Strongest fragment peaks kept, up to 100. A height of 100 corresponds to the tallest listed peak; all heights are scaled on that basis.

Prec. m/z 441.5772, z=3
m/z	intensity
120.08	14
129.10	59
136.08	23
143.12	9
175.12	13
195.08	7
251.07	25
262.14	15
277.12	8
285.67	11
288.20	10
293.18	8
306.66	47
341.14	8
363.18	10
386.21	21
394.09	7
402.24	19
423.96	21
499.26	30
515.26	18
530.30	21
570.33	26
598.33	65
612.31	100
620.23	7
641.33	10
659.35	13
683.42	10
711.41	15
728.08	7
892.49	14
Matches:
1) GRDVAVLPENPR - 0.99
Mods: none
Cleavages seen: 6 of 11
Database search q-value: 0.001
Protein match: Uncharacterized protein (MSMEI_1229, I7F7Z3)
Position in protein: 314-325
Species: Mycolicibacterium smegmatis
Measured neutral mass: 1321.710 Da
Fragment matches:
y1 175.12
y5^2 306.66
int PEN 341.14
y3 386.21
b5 499.26
y4 515.26
a6 570.33
b6 598.33
y5 612.31
a7 683.42
b7 711.41

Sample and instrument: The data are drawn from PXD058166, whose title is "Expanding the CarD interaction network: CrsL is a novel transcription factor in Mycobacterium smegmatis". Organism of origin: Mycolicibacterium smegmatis. Recorded for this sample: material: cells; genotype: wild type (untagged); time: exponential phase (6 h); medium: Middlebrook 7H9 with 0.2% glycerol and 0.05% Tween 80; extract: anti-FLAG immunoprecipitation eluate. Digestion enzyme: trypsin. Fragment spectra were generated by HCD and measured on Orbitrap Fusion Lumos.